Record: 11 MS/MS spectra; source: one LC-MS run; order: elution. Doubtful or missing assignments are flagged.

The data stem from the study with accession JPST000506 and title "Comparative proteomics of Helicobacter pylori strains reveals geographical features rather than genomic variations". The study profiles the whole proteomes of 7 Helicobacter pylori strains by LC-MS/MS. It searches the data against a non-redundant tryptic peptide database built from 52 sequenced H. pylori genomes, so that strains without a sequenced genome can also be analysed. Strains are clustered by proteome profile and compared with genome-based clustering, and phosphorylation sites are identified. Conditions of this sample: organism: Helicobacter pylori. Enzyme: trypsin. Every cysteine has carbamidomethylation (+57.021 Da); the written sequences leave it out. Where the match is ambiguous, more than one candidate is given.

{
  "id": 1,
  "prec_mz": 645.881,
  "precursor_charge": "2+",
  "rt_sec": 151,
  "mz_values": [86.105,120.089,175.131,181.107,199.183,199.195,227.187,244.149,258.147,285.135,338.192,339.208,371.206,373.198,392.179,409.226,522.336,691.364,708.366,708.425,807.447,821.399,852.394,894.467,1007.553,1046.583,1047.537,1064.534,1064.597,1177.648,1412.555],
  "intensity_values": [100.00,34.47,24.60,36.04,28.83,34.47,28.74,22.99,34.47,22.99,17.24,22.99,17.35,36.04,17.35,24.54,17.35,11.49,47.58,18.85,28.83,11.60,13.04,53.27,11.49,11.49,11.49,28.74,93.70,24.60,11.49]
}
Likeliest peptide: LLGLSVWLAYR
Confidence in the match: 0.50
Close rivals: LLGISVWLAYR, probability 0.50
Precursor neutral mass: 1289.747 Da
Ions assigned for the first candidate: 409.23 (y3), 708.37 (y5), 807.45 (y6), 894.47 (y7), 1007.55 (y8), 1064.60 (y9), 1177.65 (y10), 691.36 (y5-NH3), 1046.58 (y9-H2O), 1047.54 (y9-NH3), 199.18 (a2), 371.21 (WLA internal)

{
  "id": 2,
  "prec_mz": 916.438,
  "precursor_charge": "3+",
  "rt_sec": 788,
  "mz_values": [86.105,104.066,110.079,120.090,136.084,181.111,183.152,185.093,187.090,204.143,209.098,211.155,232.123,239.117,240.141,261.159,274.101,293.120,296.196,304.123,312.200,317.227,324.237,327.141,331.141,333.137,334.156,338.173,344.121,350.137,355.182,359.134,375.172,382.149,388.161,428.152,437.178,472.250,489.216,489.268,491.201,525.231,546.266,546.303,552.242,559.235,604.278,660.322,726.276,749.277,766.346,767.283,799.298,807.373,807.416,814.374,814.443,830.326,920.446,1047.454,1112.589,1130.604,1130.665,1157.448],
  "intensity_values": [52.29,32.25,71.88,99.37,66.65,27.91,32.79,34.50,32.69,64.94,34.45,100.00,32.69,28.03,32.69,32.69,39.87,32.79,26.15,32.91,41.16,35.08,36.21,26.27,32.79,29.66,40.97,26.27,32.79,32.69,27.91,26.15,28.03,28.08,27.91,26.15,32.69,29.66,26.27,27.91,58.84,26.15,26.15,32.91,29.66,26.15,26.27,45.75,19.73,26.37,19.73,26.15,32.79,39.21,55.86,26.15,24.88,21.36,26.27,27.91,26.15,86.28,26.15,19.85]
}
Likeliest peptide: ASGEYCVSTDSFVITPLIFNGGDIGK
Confidence in the match: 0.60
Precursor neutral mass: 2746.292 Da
Ions assigned: 489.27 (y5), 660.32 (y7), 807.42 (y8), 1130.60 (y11), 1157.45 (b11), 1112.59 (y11-H2O), 749.28 (b7-H2O)

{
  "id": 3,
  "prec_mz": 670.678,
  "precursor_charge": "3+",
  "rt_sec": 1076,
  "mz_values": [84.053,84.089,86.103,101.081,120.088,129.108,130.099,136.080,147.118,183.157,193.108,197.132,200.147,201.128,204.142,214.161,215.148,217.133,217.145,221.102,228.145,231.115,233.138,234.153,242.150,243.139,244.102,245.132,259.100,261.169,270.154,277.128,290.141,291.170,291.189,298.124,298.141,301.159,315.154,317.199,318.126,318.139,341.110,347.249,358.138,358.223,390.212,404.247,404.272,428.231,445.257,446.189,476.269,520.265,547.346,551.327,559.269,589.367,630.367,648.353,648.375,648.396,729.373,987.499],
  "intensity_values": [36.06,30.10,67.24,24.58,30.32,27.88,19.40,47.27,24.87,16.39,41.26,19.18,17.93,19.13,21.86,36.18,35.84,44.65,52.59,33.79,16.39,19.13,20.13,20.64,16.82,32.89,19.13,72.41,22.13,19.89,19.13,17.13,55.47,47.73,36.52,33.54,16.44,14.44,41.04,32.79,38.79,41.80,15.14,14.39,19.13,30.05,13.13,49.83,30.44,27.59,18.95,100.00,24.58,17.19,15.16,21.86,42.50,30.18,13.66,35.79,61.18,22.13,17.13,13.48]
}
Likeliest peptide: MWQIIGYDQNIPFLSGK
Confidence in the match: 0.99
Chemical formula: C94H140N22O25S; Bonds covered: 8 of 16; Precursor neutral mass: 2009.012 Da
Ions assigned: 291.17 (y3), 404.25 (y4), 551.33 (y5), 648.38 (y6), 318.13 (b2), 446.19 (b3), 559.27 (b4), 729.37 (b6), 630.37 (y6-H2O), 358.14 (DQN internal), 428.23 (WQI internal)

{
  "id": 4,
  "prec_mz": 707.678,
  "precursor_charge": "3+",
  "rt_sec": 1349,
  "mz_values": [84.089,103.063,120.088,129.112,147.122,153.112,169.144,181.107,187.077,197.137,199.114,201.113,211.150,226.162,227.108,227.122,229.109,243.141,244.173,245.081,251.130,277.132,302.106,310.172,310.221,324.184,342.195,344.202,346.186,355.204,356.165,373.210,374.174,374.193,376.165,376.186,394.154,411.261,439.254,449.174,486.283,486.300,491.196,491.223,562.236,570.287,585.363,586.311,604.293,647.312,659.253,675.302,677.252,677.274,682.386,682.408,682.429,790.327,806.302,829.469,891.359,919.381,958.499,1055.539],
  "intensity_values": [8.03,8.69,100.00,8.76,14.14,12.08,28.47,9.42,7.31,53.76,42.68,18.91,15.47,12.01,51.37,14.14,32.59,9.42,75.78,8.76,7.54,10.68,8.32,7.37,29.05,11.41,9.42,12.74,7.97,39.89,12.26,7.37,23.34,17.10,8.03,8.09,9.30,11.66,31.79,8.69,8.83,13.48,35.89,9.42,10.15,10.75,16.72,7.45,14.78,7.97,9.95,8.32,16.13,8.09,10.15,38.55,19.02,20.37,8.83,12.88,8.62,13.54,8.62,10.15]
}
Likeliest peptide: LPMFDADEFPEFPVIEPK
Confidence in the match: 0.90
Chemical formula: C101H145N19O29S; Bonds covered: 6 of 17; Precursor neutral mass: 2120.012 Da
Ions assigned: 373.21 (y3), 486.30 (y4), 585.36 (y5), 682.41 (y6), 829.47 (y7), 919.38 (b8), 355.20 (y3-H2O)

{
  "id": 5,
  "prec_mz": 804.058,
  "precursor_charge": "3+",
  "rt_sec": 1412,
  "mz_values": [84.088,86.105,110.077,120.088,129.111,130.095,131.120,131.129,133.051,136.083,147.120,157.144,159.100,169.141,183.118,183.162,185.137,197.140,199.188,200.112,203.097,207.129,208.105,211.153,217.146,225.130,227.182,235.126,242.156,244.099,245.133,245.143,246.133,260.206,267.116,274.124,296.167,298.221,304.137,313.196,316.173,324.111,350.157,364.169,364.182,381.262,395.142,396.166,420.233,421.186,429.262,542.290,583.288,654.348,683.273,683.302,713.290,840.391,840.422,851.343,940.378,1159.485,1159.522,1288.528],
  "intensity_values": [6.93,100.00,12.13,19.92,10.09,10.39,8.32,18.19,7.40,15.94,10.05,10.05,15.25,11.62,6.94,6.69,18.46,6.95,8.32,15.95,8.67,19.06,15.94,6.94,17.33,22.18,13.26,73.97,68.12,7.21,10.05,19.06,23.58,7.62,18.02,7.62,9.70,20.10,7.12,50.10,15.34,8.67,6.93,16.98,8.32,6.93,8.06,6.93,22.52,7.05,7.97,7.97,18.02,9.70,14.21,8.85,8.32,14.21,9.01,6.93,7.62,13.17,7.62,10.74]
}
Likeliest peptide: IQAILMAFPHEFGDWAYCIK
Confidence in the match: 0.60
Precursor neutral mass: 2409.152 Da
Ions assigned: 420.23 (y3), 583.29 (y4), 840.42 (y6), 1159.52 (y9)

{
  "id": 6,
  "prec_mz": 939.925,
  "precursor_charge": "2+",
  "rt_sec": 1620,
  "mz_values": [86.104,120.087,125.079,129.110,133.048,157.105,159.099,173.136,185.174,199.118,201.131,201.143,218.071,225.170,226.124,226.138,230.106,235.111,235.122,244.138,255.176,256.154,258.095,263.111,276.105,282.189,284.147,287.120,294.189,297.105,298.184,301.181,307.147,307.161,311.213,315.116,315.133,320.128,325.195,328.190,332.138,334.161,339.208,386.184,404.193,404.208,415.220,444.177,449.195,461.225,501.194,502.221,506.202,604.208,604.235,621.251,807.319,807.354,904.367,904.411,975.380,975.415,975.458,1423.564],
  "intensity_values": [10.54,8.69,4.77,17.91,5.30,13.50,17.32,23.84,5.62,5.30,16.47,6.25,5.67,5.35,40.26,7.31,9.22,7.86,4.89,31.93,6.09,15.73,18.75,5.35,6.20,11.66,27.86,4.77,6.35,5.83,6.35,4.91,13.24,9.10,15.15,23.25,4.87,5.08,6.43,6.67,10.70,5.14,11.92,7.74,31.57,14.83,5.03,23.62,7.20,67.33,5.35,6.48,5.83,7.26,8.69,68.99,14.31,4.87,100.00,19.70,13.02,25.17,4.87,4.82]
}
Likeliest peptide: GVSLVDFWAPWCGPCK
Confidence in the match: 0.90
Chemical formula: C87H123N21O22S2; Bonds covered: 7 of 15; Precursor neutral mass: 1877.835 Da
Ions assigned: 307.15 (y2), 404.19 (y3), 461.23 (y4), 621.25 (y5), 807.32 (y6), 904.37 (y7), 975.42 (y8), 386.18 (y3-H2O), 339.21 (b4-H2O), 415.22 (SLVD internal), 501.19 (PWCG internal)

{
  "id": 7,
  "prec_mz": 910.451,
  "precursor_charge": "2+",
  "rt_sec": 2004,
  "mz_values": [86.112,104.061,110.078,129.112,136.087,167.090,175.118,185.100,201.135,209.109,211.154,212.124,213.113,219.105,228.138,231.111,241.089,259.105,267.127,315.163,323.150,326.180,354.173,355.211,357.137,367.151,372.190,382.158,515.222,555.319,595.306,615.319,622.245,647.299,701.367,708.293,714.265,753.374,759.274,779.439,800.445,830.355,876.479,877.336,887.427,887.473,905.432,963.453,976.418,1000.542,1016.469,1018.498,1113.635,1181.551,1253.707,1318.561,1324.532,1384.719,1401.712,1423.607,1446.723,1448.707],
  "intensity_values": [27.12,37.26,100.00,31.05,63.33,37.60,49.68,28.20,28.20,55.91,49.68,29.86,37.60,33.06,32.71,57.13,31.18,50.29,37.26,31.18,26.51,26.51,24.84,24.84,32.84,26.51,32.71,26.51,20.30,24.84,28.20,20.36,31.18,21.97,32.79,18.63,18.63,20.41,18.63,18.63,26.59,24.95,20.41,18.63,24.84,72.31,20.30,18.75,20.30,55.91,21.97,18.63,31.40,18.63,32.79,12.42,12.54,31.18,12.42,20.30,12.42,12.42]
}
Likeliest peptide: EELMGM[+15.9949]LLSVWTAPAR
Confidence in the match: 0.45
Close rivals: EELM[+15.9949]GMLLSVWTAPAR, probability 0.45
Precursor neutral mass: 1818.887 Da
Ions assigned for the first candidate: 175.12 (y1), 701.37 (y6), 800.45 (y7), 887.47 (y8), 1000.54 (y9), 1113.64 (y10), 1448.71 (y13), 326.18 (y3-NH3), 129.11 (immonium R)

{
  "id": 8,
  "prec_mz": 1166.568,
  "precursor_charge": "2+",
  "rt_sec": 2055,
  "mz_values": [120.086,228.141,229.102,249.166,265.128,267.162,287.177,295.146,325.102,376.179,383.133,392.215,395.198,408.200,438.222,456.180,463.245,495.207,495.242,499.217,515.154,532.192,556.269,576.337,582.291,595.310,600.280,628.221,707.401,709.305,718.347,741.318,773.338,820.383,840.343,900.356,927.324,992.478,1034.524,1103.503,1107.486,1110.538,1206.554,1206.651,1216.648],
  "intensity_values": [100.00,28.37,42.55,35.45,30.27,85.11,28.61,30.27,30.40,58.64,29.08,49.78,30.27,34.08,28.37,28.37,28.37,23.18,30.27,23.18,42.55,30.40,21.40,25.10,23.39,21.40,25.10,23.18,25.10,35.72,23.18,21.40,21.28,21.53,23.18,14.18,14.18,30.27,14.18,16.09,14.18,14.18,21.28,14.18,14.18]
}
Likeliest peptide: FFNNITYLIVDGNNMIASTGK
Confidence in the match: 0.45
Close rivals: FFNNITYIIVDGNNMIASTGK, probability 0.45
Precursor neutral mass: 2331.121 Da
Ions assigned for the first candidate: 392.22 (y4), 463.25 (y5), 576.34 (y6), 992.48 (y10), 1206.55 (y12), 295.15 (b2), 287.18 (y3-H2O)

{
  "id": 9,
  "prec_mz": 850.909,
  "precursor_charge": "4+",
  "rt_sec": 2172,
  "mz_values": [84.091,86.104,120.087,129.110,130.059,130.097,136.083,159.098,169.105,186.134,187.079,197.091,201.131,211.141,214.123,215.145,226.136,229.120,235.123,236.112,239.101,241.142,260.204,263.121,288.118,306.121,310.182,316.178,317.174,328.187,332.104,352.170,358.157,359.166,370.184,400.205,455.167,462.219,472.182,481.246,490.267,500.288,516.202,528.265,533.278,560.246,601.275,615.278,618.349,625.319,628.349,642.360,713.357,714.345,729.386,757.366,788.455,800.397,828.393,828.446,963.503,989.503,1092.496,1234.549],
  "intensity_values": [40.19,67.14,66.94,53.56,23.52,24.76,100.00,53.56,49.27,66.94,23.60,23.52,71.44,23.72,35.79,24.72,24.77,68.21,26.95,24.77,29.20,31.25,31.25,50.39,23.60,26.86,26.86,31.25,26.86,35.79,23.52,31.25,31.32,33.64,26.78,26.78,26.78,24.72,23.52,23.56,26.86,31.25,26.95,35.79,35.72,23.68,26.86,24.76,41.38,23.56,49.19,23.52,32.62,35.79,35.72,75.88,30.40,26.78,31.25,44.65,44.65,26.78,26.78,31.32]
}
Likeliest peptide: RTEIQEAYENIDIEDLIANEPMVVSMSYK
Confidence in the match: 0.60
Precursor neutral mass: 3399.607 Da
Ions assigned: 310.18 (y2), 615.28 (y5), 714.35 (y6), 500.29 (b4), 628.35 (b5), 1234.55 (b10), 370.18 (b6-H2O++)

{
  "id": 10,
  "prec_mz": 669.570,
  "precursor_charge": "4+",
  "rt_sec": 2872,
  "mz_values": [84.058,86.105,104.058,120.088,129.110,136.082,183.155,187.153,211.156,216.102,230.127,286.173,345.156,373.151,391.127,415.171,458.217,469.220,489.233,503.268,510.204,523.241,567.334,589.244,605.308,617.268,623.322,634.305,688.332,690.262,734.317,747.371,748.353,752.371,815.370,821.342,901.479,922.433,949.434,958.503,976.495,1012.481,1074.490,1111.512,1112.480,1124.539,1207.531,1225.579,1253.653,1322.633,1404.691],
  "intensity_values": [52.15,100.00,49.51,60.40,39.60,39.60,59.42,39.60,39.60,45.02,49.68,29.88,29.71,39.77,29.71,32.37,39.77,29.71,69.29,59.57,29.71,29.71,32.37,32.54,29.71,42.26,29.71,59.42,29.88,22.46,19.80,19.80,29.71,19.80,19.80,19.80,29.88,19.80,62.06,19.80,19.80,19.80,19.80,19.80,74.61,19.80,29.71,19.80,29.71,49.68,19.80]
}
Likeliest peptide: ITNEMFIQM[+15.9949]TQPIYDSLMNVDR
Confidence in the match: 0.45
Close rivals: ITNEM[+15.9949]FIQMTQPIYDSLMNVDR, probability 0.35
Precursor neutral mass: 2674.251 Da
Ions assigned for the first candidate: 634.31 (y5), 747.37 (y6), 949.43 (y8), 1112.48 (y9), 1322.63 (y11), 458.22 (b4), 1225.58 (b10), 617.27 (y5-NH3), 1207.53 (b10-H2O)

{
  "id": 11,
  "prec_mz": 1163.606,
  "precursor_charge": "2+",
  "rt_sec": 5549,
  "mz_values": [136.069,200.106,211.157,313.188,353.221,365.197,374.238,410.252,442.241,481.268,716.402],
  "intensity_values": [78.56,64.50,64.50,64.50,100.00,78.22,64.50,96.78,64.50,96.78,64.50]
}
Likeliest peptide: APLAQIAINAGYDGGVVVNEVQK
Confidence in the match: 0.60
Precursor neutral mass: 2325.197 Da
Ions assigned: 374.24 (y3), 716.40 (y6), 353.22 (b4), 481.27 (b5), 313.19 (LAQ internal)